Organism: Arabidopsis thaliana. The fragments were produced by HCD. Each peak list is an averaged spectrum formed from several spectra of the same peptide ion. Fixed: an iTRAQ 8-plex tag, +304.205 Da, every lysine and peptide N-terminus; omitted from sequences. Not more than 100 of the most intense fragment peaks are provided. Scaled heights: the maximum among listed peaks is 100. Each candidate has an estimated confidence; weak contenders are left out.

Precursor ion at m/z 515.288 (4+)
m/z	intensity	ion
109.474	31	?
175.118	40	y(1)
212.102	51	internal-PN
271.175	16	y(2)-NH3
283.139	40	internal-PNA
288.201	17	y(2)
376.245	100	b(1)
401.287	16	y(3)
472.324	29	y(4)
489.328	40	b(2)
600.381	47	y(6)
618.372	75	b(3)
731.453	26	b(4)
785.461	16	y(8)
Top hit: AIELPNAMENAGAALIR (high)
Modifications: only the fixed ones
Formula: C82[13C]7H152N25[15N]O27S
Calculated monoisotopic mass: 2057.1246 Da
Explained intensity: 94%
Bonds covered: 10 of 16
Protein match: Chaperonin 60 subunit alpha 1, chloroplastic (CPN60A1, P21238)
Residues: 103-119
Taxon: Arabidopsis thaliana
Order taken from the database: P5-E9, N10-A11, G12-A13